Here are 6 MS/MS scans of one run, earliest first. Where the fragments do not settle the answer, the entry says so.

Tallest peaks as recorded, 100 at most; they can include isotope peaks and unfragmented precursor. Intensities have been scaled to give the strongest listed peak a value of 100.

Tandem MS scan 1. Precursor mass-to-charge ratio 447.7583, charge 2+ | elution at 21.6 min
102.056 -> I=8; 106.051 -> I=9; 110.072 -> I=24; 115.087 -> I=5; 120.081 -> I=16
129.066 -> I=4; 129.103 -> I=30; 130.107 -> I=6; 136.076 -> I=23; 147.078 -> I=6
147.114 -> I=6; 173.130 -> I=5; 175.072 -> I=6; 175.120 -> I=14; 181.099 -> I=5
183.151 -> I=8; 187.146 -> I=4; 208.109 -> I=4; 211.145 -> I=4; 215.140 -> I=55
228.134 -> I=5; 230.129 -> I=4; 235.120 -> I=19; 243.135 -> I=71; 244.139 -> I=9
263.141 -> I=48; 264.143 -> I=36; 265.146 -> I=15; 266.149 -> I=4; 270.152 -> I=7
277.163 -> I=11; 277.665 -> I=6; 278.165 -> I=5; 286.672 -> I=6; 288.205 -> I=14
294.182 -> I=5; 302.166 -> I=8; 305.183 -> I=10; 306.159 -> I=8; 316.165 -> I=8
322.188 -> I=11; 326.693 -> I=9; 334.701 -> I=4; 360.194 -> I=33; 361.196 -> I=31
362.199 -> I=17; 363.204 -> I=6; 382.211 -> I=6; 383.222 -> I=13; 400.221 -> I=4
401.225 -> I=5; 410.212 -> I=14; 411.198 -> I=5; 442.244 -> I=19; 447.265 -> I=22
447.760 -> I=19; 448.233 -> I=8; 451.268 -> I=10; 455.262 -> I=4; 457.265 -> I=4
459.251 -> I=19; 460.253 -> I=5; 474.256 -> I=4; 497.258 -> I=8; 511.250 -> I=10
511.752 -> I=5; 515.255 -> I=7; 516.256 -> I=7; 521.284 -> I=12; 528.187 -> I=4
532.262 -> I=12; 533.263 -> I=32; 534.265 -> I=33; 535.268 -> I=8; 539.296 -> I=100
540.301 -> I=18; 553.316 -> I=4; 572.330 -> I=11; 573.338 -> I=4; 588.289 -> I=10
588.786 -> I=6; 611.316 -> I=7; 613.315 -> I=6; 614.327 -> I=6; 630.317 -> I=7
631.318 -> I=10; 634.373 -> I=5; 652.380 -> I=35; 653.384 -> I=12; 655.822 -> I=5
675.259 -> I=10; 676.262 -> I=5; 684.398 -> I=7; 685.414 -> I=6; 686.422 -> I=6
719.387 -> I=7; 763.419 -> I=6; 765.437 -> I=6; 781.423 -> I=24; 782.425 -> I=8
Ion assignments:
* 102.056 = imm(E)
* 110.072 = imm(H)
* 129.103 = y1-H2O
* 130.107 = y1-H2O 13C
* 147.114 = y1
* 215.140 = a2
* 243.135 = b2
* 244.139 = b2 13C
* 270.152 = y5++
* 305.183 = y3
* 306.159 = int. PHA
* 326.693 = y6++
* 382.211 = y7-H2O++
* 442.244 = y4
* 447.760 = p++
* 521.284 = y5-H2O
* 539.296 = y5
* 540.301 = y5 13C
* 634.373 = y6-H2O
* 652.380 = y6
* 653.384 = y6 13C
* 763.419 = y7-H2O
* 781.423 = y7
* 782.425 = y7 13C
Rank 1: LEIPHASK - 99%
Monoisotopic mass: 893.4971 Da | Specificity: one end was not made by the enzyme | Order not shown by the fragments: A6-S7

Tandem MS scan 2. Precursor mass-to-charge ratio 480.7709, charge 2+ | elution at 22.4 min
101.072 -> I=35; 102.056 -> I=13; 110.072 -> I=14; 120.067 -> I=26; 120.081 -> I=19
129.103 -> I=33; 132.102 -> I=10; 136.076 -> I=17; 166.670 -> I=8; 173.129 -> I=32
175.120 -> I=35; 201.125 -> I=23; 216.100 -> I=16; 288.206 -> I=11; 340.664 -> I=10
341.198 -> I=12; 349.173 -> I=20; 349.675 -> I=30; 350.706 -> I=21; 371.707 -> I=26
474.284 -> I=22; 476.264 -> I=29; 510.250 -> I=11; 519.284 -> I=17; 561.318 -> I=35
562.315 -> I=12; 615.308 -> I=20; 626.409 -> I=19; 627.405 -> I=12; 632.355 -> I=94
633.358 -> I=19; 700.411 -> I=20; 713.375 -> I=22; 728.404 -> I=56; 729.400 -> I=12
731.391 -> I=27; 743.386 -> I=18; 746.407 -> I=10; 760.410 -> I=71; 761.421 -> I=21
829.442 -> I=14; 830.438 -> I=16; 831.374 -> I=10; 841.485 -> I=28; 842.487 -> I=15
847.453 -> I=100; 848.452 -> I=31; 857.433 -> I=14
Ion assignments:
* 101.072 = imm(Q)
* 173.129 = a2
* 175.120 = y1
* 201.125 = b2
* 216.100 = int. SQ
* 288.206 = y2
* 371.707 = y6-H2O++
* 474.284 = y3
* 561.318 = y4
* 632.355 = y5
* 633.358 = y5 13C
* 743.386 = y6-NH3
* 760.410 = y6
* 829.442 = y7-H2O
* 847.453 = y7
* 848.452 = y7 13C
Rank 1: LSQASWIR - 99%
Monoisotopic mass: 959.5189 Da | Specificity: one end was not made by the enzyme | Order not shown by the fragments: none

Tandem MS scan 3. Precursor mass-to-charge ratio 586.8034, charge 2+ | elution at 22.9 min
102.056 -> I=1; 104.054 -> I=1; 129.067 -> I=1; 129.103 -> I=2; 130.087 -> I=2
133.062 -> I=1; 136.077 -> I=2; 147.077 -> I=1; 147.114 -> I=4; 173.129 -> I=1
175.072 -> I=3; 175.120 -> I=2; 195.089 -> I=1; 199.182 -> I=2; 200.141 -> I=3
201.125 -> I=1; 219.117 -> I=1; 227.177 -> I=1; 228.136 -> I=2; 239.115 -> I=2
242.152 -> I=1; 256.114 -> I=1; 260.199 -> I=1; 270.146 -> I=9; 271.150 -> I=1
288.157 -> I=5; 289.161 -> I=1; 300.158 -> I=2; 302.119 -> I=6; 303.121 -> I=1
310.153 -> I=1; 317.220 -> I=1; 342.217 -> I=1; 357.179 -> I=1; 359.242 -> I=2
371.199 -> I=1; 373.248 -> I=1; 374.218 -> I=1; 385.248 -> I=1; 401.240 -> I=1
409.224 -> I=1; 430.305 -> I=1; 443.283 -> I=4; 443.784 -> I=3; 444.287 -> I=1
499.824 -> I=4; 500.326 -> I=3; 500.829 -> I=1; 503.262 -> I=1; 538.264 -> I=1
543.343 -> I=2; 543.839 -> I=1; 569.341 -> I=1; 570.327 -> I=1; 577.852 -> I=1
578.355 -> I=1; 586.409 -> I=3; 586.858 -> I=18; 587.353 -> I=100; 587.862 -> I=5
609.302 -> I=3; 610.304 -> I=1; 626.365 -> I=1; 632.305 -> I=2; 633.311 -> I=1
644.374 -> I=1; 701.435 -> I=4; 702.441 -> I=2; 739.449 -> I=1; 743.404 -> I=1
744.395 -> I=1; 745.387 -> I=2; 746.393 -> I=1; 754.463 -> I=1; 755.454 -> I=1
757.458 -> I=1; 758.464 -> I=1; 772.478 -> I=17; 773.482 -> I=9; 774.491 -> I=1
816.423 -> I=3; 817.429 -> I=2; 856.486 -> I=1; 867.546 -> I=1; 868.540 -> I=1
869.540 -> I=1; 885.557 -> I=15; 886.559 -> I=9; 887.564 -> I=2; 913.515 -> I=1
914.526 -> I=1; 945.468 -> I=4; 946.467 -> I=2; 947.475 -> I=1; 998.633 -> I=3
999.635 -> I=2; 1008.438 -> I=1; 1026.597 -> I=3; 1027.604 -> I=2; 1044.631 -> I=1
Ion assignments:
* 102.056 = imm(E)
* 175.120 = y1
* 200.141 = a2
* 228.136 = b2
* 357.179 = b3
* 374.218 = y4
* 503.262 = y5
* 632.305 = y6
* 633.311 = y6 13C
* 745.387 = y7
* 746.393 = y7 13C
* 816.423 = y8
* 817.429 = y8 13C
* 945.468 = y9
* 946.467 = y9 13C
* 947.475 = y9 13C2
Rank 1: NLEALEEAGAR - 90%
Monoisotopic mass: 1171.5833 Da | Specificity: one end was not made by the enzyme | Order not shown by the fragments: N1-L2, A8-A10

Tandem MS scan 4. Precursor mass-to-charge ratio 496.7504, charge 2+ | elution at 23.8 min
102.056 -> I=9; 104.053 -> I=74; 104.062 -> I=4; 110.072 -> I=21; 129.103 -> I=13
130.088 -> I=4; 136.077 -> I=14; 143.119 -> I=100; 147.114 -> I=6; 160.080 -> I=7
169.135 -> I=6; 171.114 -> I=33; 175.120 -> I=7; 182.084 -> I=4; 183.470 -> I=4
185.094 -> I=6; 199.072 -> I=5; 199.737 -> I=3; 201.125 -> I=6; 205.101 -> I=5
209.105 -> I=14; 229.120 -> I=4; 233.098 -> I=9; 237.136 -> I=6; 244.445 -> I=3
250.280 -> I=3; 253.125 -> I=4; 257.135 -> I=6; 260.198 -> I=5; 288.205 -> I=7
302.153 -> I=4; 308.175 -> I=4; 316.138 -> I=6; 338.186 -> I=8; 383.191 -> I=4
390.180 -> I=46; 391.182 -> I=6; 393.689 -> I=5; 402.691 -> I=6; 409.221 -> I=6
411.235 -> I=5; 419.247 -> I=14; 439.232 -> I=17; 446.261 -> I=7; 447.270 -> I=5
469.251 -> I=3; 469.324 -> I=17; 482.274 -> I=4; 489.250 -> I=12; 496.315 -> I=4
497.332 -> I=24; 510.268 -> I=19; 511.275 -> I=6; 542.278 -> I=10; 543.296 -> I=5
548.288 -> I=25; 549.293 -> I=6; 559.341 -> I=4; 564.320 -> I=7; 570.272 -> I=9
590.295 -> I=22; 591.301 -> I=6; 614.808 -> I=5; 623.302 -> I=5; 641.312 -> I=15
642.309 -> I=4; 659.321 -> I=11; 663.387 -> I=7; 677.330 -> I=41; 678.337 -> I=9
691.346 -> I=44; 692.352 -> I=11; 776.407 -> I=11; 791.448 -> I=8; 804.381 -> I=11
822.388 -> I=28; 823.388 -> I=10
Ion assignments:
* 104.053 = imm(M)
* 110.072 = imm(H)
* 136.077 = imm(Y)
* 143.119 = a2
* 171.114 = b2
* 182.084 = y1
* 201.125 = int. TV
* 205.101 = int. MT-CO
* 209.105 = int. HA
* 233.098 = int. MT
* 237.136 = int. VH
* 302.153 = b3
* 308.175 = int. VHA
* 338.186 = int. TVH
* 390.180 = y3
* 391.182 = y3 13C
* 402.691 = y7-H2O++
* 409.221 = int. TVHA
* 439.232 = int. TTVH
* 489.250 = y4
* 590.295 = y5
* 591.301 = y5 13C
* 691.346 = y6
* 692.352 = y6 13C
* 804.381 = y7-H2O
* 822.388 = y7
* 823.388 = y7 13C
Rank 1: GLMTTVHAY - 99%
Monoisotopic mass: 991.4797 Da | Specificity: one end was not made by the enzyme | Order not shown by the fragments: G1-L2, H7-A8

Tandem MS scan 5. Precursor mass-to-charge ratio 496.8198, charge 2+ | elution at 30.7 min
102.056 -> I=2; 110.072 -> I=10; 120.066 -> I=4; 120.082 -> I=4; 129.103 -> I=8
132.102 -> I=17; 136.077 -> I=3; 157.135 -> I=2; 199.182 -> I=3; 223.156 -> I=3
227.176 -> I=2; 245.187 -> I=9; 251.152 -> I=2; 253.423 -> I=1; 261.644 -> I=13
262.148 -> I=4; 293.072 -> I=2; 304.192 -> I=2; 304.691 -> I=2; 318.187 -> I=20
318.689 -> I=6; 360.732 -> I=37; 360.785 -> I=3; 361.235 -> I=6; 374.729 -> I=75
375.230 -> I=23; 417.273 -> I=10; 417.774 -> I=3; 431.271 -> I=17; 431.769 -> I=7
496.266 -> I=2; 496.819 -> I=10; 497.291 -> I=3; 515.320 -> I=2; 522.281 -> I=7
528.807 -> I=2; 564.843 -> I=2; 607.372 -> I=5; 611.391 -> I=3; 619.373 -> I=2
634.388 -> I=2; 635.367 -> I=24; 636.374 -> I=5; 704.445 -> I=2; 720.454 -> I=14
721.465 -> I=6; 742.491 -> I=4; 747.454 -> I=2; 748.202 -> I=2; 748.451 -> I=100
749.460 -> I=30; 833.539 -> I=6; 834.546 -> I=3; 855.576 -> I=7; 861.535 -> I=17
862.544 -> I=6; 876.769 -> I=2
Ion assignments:
* 110.072 = imm(H)
* 132.102 = y1
* 223.156 = a2
* 227.176 = y2-H2O
* 245.187 = y2
* 251.152 = b2
* 261.644 = b4++
* 262.148 = b4++ 13C
* 318.187 = b5++
* 318.689 = b5++ 13C
* 374.729 = b6++
* 375.230 = b6++ 13C
* 431.271 = b7++
* 431.769 = b7++ 13C
* 496.819 = p++
* 522.281 = b4
* 607.372 = a5
* 635.367 = b5
* 636.374 = b5 13C
* 720.454 = a6
* 742.491 = y6
* 748.451 = b6
* 749.460 = b6 13C
* 833.539 = a7
* 834.546 = a7 13C
* 855.576 = y7
* 861.535 = b7
* 862.544 = b7 13C
Rank 1: HLRDILIL - 99%
Monoisotopic mass: 991.6179 Da | Specificity: one end was not made by the enzyme | Order not shown by the fragments: R3-D4

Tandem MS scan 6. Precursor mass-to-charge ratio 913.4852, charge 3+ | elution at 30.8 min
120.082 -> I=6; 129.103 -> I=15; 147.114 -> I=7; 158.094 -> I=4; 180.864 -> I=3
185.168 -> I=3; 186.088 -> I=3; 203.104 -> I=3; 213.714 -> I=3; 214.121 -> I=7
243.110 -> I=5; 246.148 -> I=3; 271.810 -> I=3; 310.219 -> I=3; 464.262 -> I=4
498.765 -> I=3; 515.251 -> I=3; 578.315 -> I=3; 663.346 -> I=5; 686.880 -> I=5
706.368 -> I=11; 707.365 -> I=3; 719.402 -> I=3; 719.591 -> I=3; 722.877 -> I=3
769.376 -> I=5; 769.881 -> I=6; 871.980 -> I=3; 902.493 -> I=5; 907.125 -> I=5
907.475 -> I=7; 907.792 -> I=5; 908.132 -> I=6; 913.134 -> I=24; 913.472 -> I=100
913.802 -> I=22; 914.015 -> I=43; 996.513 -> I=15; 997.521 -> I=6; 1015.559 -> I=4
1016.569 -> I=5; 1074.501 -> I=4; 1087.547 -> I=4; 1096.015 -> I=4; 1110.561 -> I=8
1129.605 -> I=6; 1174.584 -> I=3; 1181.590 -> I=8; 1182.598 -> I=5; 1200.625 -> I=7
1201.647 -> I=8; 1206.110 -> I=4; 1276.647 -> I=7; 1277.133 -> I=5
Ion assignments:
* 120.082 = imm(F)
* 129.103 = y1-H2O
* 147.114 = y1
* 158.094 = int. AN-CO
* 186.088 = int. AN
* 214.121 = b2
* 243.110 = int. NQ
* 464.262 = b4
* 498.765 = y8++
* 578.315 = b5
* 706.368 = b6
* 707.365 = b6 13C
* 722.877 = b13++
* 871.980 = b16++
* 902.493 = b8
* 907.475 = p-H2O+++
* 907.792 = p-NH3+++
* 908.132 = p-NH3+++ 13C
* 996.513 = y8
* 997.521 = y8 13C
* 1015.559 = b9
* 1016.569 = b9 13C
* 1110.561 = y9
* 1181.590 = y10
* 1182.598 = y10 13C
* 1276.647 = y11-H2O
Rank 1: NVIHNQPVLN[+0.9840]KDALANPEALEYFK - 55%; NVIHNQPVLNKDALANPEALEYFK as its M+1 isotope - 35%

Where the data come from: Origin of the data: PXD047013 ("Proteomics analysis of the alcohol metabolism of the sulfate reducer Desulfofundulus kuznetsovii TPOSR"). The material is from Desulfofundulus sp. TPOSR. Experimental condition: strain: TPOSR (DSM 110707); genome: GCF_011393055.1; material: cells; treatment: methanol (20 mM) as electron donor; time: mid-exponential phase. Proteolytic enzyme: trypsin. The mass spectrometer used was Orbitrap Exploris 480, with HCD as the fragmentation method.